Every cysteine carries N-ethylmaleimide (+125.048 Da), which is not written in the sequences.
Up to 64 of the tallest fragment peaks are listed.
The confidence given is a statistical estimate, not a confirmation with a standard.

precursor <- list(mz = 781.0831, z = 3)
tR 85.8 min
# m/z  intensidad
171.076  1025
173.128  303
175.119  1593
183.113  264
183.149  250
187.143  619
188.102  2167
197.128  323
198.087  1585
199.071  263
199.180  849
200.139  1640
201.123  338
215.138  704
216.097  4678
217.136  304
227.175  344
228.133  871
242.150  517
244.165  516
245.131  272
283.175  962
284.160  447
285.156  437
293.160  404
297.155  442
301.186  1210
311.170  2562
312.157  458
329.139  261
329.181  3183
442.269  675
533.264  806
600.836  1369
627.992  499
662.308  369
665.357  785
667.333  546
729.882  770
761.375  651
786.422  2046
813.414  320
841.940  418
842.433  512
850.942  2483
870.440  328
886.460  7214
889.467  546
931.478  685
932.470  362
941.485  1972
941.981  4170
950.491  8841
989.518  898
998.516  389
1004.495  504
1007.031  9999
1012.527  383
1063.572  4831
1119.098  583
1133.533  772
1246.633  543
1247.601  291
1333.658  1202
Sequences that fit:
#1 NTLLQAELEELRAVVEQTER | 99%
Mods: none; Calculated mass: 2340.2285 Da; Backbone bonds with an ion: 14 of 19; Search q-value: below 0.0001
Peak labels: 175.119 (y1); 187.143 (int(TL-CO)); 188.102 (a2); 197.128 (int(TL-H2O)); 198.087 (b2-H2O); 199.071 (b2-NH3); 199.180 (int(LL-CO)); 215.138 (int(TL)); 216.097 (b2); 227.175 (int(LL)); 242.150 (int(LQ)); 301.186 (a3); 311.170 (b3-H2O); 312.157 (b3-NH3); 329.181 (b3); 442.269 (b4); 533.264 (y4); 600.836 (y10(2+)); 662.308 (y5); 665.357 (y11(2+)); 729.882 (y12(2+)); 761.375 (y6); 786.422 (y13(2+)); 841.940 (y14-H2O(2+)); 842.433 (y7-H2O); 850.942 (y14(2+)); 886.460 (y15(2+)); 931.478 (y8); 941.485 (y16-H2O(2+)); 941.981 (y16-NH3(2+)); 950.491 (y16(2+)); 998.516 (y17-NH3(2+)); 1007.031 (y17(2+)); 1012.527 (b9); 1063.572 (y18(2+))

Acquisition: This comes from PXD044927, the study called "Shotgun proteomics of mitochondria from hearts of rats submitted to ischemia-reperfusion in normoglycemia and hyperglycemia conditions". The sample derives from Rattus norvegicus. Sample conditions: material: cardiac mitochondria; treatment: ex vivo ischemia-reperfusion; medium: hyperglycemic Krebs-Henseleit buffer. Digestion of the proteins employed trypsin. These spectra were measured on Q Exactive HF.